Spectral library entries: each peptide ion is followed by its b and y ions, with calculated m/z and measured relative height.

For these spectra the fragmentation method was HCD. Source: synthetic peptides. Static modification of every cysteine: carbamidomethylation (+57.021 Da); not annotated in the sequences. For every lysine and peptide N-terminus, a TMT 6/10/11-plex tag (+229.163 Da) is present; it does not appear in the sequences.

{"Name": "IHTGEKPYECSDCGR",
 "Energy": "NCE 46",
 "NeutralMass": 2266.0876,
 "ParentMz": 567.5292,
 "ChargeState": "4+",
 "MZ": [175.119, 232.140, 240.660, 291.184, 319.695, 343.254, 375.566, 384.216, 392.171, 407.917, 480.313, 507.198, 562.845, 581.361, 594.230, 638.382, 754.261, 767.425, 843.874, 883.303, 1046.367, 1143.419],
 "relInt": [29, 14, 40, 18, 22, 100, 12, 17, 96, 1, 50, 16, 20, 6, 31, 8, 36, 13, 2, 16, 14, 10],
 "label": ["y1", "y2", "b2^2", "b3^2", "b4^2", "b1", "b6^3", "b5^2", "y3", "b7^3", "b2", "y4", "b6^2", "b3", "y5", "b4", "y6", "b5", "y12^2", "y7", "y8", "y9"]}

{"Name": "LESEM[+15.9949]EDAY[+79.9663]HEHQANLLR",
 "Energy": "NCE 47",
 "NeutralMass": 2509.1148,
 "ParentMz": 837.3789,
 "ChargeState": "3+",
 "MZ": [175.119, 288.203, 343.254, 401.287, 426.246, 472.297, 515.330, 559.329, 586.367, 688.371, 714.426, 835.407, 851.485, 980.527, 1079.476, 1117.586],
 "relInt": [100, 16, 55, 14, 5, 81, 19, 49, 47, 94, 45, 6, 60, 33, 7, 13],
 "label": ["y1", "y2", "b1", "y3", "y7^2", "b2", "y4", "b3", "y5", "b4", "y6", "b5", "y7", "y8", "b7", "y9"]}

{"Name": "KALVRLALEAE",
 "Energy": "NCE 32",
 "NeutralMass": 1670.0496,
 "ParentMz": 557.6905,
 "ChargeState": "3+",
 "MZ": [148.060, 219.098, 294.218, 329.736, 348.140, 386.278, 435.812, 513.863, 570.405, 605.924, 662.466, 726.987, 762.505, 900.515, 1013.599, 1084.636],
 "relInt": [72, 61, 19, 12, 4, 21, 7, 7, 5, 19, 25, 100, 33, 7, 5, 7],
 "label": ["y1", "y2", "b1^2", "b2^2", "y3", "b3^2", "b4^2", "b5^2", "b6^2", "b7^2", "b8^2", "b9^2", "b10^2", "y8", "y9", "y10"]}

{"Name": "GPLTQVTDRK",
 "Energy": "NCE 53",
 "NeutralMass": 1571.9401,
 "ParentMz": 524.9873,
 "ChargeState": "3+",
 "MZ": [266.692, 287.192, 324.206, 374.729, 376.276, 384.244, 497.328, 532.377, 598.376, 726.435, 748.451, 847.520, 1041.578, 1076.626],
 "relInt": [14, 100, 1, 1, 46, 19, 53, 7, 22, 11, 2, 1, 2, 1],
 "label": ["y2^2", "b1", "y3^2", "y4^2", "y1", "b2", "b3", "y2", "b4", "b5", "y4", "y5", "b8", "y7"]}

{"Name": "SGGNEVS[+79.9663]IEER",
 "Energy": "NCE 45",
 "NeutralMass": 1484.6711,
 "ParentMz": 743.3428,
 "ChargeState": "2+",
 "MZ": [175.119, 304.162, 317.202, 374.224, 431.245, 433.204, 545.288, 546.288, 674.331, 773.399],
 "relInt": [100, 81, 24, 10, 15, 7, 47, 18, 60, 11],
 "label": ["y1", "y2", "b1", "b2", "b3", "y3", "b4", "y4", "b5", "b6"]}

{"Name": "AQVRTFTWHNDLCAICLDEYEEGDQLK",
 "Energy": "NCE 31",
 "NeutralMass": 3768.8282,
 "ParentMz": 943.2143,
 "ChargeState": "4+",
 "MZ": [376.276, 489.360, 610.343, 617.418, 620.312, 643.991, 678.872, 681.686, 732.445, 735.029, 735.894, 789.467, 793.407, 811.066, 849.949, 854.081, 908.435, 918.509, 929.965, 951.449, 965.483, 994.464, 1022.025, 1047.552, 1051.813, 1094.499, 1102.041, 1158.583, 1210.615, 1216.096, 1280.617, 1339.658, 1362.149, 1426.670, 1454.685],
 "relInt": [100, 47, 7, 33, 27, 53, 13, 13, 20, 20, 7, 73, 33, 53, 20, 47, 13, 53, 33, 27, 67, 13, 80, 40, 13, 13, 13, 20, 27, 27, 40, 7, 7, 7, 7],
 "label": ["y1", "y2", "b8^2", "y3", "b13^3", "b14^3", "b9^2", "b15^3", "y4", "b16^3", "b10^2", "y5", "b11^2", "b18^3", "b12^2", "b19^3", "b20^3", "y6", "b13^2", "b21^3", "b14^2", "b22^3", "b15^2", "y7", "b24^3", "b25^3", "b16^2", "b17^2", "y8", "b18^2", "b19^2", "y9", "b20^2", "b21^2", "y10"]}